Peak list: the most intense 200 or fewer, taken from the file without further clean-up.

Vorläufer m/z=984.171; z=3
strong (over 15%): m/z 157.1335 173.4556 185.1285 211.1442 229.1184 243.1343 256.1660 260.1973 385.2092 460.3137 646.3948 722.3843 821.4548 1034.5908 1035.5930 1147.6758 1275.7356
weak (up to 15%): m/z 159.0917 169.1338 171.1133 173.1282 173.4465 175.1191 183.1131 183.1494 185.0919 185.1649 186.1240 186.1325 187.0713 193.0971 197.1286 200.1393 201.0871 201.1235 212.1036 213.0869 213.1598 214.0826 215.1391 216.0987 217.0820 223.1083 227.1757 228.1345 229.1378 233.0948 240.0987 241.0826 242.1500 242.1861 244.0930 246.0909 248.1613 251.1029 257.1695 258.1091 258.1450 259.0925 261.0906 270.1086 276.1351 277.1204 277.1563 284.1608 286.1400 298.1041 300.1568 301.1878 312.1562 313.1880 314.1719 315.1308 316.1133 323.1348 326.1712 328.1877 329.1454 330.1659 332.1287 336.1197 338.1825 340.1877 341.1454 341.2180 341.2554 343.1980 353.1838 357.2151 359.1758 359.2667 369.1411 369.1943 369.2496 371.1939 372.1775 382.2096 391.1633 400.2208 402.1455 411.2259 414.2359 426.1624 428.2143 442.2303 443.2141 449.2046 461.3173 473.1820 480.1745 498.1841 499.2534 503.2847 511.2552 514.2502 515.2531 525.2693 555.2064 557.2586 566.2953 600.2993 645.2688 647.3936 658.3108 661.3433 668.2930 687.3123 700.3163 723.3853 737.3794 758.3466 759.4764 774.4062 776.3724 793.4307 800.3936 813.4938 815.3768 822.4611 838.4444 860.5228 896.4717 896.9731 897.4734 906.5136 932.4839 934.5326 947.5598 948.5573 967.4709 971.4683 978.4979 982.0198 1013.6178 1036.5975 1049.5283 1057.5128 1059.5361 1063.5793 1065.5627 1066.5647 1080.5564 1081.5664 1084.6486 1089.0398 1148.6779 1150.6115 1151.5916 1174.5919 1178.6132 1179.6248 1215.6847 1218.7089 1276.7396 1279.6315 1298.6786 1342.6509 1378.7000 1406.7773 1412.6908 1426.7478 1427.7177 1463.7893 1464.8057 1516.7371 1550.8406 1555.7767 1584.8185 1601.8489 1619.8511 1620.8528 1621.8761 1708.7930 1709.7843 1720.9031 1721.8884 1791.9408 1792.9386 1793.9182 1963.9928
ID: (cam)-IAALEEGEAGIAMSSGMGAISSTLWTVLK [0.30]
Peak identities: 1034.59 y9, 1147.68 y10, 646.39 y5, 1035.59 y9 isotope, 460.31 y4, 1275.74 y12, 260.20 y2, 341.26 y3-H2O, 947.56 y8, 242.15 b2, 1276.74 y12 isotope, 1619.85 y16-H2O, 1148.68 y10 isotope, 1218.71 y11, 1463.79 y14, 1620.85 y16-H2O isotope, 359.27 y3, 978.50 parent-NH3^3, 159.09 imm. W, 171.11 b1, 313.19 b3, 948.56 y8 isotope, 759.48 y6, 647.39 y5 isotope, 242.19 y2-H2O, 1550.84 y15, 461.32 y4 isotope, 1036.60 y9 2nd isotope, 860.52 y7, 1406.78 y13

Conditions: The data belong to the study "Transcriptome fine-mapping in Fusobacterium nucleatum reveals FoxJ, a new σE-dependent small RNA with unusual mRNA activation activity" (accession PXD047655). The analysed material came from Fusobacterium nucleatum subsp. nucleatum ATCC 23726. Recorded for this sample: strain: ATCC 23726; material: cells; genome: NZ_CP028109.1. The protease used was trypsin. Fragmentation was carried out by HCD, with Orbitrap Fusion as the instrument.